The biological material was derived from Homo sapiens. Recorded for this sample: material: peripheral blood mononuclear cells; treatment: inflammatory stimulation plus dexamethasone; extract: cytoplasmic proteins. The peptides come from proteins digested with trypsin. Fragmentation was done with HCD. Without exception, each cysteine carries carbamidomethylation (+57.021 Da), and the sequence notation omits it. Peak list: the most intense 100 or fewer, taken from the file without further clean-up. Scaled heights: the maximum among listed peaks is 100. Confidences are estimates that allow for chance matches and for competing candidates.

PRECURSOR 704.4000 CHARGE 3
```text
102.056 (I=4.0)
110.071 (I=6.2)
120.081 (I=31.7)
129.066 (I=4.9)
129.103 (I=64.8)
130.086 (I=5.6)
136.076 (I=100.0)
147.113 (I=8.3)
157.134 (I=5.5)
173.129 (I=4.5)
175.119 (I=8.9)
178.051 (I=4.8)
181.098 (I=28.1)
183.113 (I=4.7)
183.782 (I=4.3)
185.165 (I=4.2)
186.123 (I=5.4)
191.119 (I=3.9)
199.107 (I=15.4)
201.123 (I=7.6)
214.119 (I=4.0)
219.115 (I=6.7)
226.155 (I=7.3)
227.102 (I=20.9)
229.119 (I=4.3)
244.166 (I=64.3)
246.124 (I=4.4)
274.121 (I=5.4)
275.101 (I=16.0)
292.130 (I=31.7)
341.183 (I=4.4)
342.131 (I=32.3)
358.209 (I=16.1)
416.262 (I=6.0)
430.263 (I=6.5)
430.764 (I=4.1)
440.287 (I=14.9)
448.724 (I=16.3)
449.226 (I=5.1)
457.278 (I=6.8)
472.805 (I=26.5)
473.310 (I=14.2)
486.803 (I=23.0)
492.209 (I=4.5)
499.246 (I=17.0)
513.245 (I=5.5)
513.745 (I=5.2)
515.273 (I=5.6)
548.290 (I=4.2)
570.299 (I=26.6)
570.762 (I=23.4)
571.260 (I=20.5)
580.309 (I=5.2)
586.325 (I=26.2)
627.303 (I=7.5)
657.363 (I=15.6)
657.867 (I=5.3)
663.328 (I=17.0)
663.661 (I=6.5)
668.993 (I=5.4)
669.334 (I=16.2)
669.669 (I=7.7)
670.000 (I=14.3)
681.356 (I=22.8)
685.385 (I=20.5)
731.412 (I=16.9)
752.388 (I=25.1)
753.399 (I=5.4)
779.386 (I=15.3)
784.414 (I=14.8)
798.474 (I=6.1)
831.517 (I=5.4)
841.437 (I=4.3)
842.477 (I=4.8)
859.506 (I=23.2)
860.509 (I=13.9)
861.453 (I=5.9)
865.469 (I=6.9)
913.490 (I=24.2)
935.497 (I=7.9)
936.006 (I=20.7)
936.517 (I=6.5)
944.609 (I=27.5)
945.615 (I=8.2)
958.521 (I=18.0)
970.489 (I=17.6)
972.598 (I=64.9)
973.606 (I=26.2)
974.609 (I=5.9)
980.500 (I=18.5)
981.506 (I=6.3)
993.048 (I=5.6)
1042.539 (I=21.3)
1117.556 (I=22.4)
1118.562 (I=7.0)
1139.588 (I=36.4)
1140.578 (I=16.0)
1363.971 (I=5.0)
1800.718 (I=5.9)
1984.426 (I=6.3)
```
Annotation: y1 at 147.113, y2 at 244.166, y3 at 358.209, y4 at 457.278, y5 at 586.325, y6 at 685.385, y7 at 798.474, y8 at 913.490, y9 at 1042.539, y10 at 1139.588, y10^2+ at 570.299, y17^2+ at 935.497, b8 at 859.506, b8^2+ at 430.263, b9 at 972.598, b9^2+ at 486.803, b12^2+ at 657.363, y1-H2O at 129.103, y1-NH3 at 130.086, y2-H2O at 226.155, y3-NH3 at 341.183, y14-H2O^2+ at 784.414, b8-NH3 at 842.477, a8 at 831.517, a9 at 944.609, internal-PED at 342.131, immonium E at 102.056, immonium Y at 136.076, b8^2+ 13C at 430.764, b12^2+ 13C at 657.867, b8 13C at 860.509, a9 13C at 945.615, b9 13C at 973.606, b9 13C2 at 974.609
Possible identities:
* KIGARVYALPEDLVEVNPK | confident
Modified residues: none
Monoisotopic mass: 2110.1786 Da
From protein: Plastin-2 (LCP1, P13796)